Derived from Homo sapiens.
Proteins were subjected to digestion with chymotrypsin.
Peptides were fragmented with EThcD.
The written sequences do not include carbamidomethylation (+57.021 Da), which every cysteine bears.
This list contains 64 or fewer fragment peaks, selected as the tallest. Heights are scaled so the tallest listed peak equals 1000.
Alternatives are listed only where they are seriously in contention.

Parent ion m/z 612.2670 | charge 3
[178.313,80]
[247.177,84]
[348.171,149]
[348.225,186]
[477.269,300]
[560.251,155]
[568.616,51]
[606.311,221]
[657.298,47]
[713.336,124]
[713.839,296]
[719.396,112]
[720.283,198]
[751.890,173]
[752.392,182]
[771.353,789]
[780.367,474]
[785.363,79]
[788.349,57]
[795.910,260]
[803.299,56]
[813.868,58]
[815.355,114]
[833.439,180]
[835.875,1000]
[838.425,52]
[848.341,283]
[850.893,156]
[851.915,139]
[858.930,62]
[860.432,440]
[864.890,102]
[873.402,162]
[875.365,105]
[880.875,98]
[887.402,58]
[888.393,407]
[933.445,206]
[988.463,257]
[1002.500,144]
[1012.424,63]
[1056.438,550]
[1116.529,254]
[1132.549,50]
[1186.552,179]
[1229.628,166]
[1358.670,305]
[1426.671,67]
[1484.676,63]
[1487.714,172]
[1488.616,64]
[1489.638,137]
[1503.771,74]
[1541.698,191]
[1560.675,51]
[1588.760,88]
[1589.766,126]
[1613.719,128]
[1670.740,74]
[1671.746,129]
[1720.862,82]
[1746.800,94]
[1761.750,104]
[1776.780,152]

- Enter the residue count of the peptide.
  The peptide is 15 residues long.

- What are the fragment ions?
  933.445 → y7
1132.549 → y9
788.349 → y13^2
780.367 → z6
988.463 → z8
1116.529 → z9
348.171 → c3
560.251 → c5
720.283 → c6
848.341 → c7
1056.438 → c9
657.298 → c11^2
1426.671 → c12
713.839 → c12^2
1541.698 → c13
771.353 → c13^2
1670.740 → c14
835.875 → c14^2
1489.638 → z12+1
1560.675 → z13+1
1671.746 → c14 M+1

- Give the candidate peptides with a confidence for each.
  VCADPCQAHRTLDEY
Estimated confidence: 99%
Could also be: n/a

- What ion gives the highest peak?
  m/z: 835.875 | Ion: c14^2 | Description: the first 14 residues (VCADPCQAHRTLDE), charge 2+

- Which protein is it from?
  Uromodulin (UMOD, P07911), residues 169 to 183.

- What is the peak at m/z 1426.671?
  m/z 1426.671 is due to c12, that is, the first 12 residues (VCADPCQAHRTL), charge 1+.